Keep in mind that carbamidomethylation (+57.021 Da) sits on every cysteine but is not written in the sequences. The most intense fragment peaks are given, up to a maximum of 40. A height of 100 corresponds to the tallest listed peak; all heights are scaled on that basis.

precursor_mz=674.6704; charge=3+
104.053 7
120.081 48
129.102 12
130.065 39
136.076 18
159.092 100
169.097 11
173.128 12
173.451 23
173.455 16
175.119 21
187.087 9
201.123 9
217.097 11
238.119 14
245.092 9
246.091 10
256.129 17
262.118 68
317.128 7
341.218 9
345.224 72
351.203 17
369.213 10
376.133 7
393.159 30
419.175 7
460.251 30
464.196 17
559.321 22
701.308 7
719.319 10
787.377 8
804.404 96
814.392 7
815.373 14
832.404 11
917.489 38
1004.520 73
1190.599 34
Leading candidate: FNMAPASIWSLMNVDGLR, 0.99
Modifications: none; Cleavages seen: 12 of 17; Species: Sulfurospirillum multivorans; Order not shown by the fragments: F1-N2, P5-S7, M12-N13, G16-L17
Peak labels:
104.053 7 immonium M
120.081 48 immonium F
129.102 12 unassigned
130.065 39 unassigned
136.076 18 unassigned
159.092 100 immonium W
169.097 11 internal AP
173.128 12 internal SI-CO
173.451 23 unassigned
173.455 16 unassigned
175.119 21 y(1)
187.087 9 unassigned
201.123 9 internal SI
217.097 11 unassigned
238.119 14 internal PAS-H2O
245.092 9 b(2)-NH3
246.091 10 internal NM
256.129 17 internal PAS
262.118 68 b(2)
317.128 7 internal NMA
341.218 9 unassigned
345.224 72 y(3)
351.203 17 unassigned
369.213 10 internal PASI
376.133 7 b(3)-NH3
393.159 30 b(3)
419.175 7 unassigned
460.251 30 y(4)
464.196 17 b(4)
559.321 22 y(5)
701.308 7 b(7)-H2O
719.319 10 b(7)
787.377 8 y(7)-NH3
804.404 96 y(7)
814.392 7 b(8)-H2O
815.373 14 b(8)-NH3
832.404 11 b(8)
917.489 38 y(8)
1004.520 73 y(9)
1190.599 34 y(10)

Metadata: Species in the dataset: Sulfurospirillum multivorans and Sulfurospirillum cavolei NBRC 109482. Conditions of this sample: material: cells; extract: crude extract, short SDS gel cleanup. Proteolysis: trypsin. Mass spectrometer Orbitrap Fusion, fragmentation HCD.